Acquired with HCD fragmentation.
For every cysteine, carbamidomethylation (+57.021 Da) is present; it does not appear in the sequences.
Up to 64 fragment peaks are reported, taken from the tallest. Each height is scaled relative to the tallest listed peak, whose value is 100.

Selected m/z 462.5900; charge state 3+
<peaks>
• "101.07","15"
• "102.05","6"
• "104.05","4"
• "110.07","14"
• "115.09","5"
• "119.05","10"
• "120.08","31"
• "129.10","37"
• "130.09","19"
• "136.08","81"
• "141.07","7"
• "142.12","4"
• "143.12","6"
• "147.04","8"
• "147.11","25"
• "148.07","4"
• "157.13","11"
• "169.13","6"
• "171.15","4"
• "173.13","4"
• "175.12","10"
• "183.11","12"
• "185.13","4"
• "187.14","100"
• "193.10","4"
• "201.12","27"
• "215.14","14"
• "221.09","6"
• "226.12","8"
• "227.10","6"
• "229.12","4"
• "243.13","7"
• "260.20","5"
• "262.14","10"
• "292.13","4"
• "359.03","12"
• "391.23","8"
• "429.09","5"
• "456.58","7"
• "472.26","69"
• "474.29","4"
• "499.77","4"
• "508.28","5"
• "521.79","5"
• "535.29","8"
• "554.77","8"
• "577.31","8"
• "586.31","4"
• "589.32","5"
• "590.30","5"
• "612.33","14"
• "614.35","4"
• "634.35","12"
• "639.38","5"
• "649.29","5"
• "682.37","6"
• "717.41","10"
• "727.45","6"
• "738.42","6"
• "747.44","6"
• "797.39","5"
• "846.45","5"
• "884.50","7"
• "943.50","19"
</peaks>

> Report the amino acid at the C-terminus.
Lysine, written K.

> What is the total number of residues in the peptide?
It has 12 residues.

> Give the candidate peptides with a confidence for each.
TIEVPEKDLVDK
Assignment confidence: 90%
Alternatives: n/a

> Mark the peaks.
a2 = 187.14; y8^2 = 472.26; y1-18 = 129.10; EV-28 internal = 201.12; y1 = 147.11; y8 = 943.50; y1-17 = 130.09; b2 = 215.14; y11-17^2 = 634.35; y2 = 262.14; y6 = 717.41; y10-18^2 = 577.31; parent-18^3 = 456.58; IE internal = 243.13; PEKDLV internal = 682.37; PE internal = 227.10; immonium E = 102.05; y7 = 846.45; y9^2 = 521.79; y5 = 589.32; y10^2 = 586.31; EV internal = 229.12; y4 = 474.29
Probably mixed in: YGGPQHIVGSPFK, 3+, precursor 462.91. Ions: b2 = 221.09; y3 = 391.23; y5 = 535.29; y7 = 747.44; y8 = 884.50